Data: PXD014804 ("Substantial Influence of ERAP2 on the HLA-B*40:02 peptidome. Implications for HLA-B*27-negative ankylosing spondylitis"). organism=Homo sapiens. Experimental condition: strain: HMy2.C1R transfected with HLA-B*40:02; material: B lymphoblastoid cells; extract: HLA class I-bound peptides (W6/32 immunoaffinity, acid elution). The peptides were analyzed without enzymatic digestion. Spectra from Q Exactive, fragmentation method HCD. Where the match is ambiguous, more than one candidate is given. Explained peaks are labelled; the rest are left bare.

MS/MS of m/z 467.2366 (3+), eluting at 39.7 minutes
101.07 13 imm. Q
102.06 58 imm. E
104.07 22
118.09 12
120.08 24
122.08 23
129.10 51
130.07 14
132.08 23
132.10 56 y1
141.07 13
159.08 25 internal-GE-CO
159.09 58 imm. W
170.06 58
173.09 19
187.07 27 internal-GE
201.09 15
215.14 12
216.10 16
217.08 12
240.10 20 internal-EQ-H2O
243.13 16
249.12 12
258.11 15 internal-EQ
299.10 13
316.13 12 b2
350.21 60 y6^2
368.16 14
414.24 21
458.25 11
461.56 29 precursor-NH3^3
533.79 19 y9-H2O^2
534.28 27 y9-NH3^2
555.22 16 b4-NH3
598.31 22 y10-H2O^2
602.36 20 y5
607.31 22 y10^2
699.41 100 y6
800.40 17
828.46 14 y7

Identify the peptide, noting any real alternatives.
WEQQEPGERKL
Estimated probability: 0.99

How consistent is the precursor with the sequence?
Error in ppm: -0.9 (calculated m/z 467.2370).

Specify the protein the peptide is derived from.
Ribosome biogenesis protein BOP1 (BOP1, Q14137), residues 330 to 340.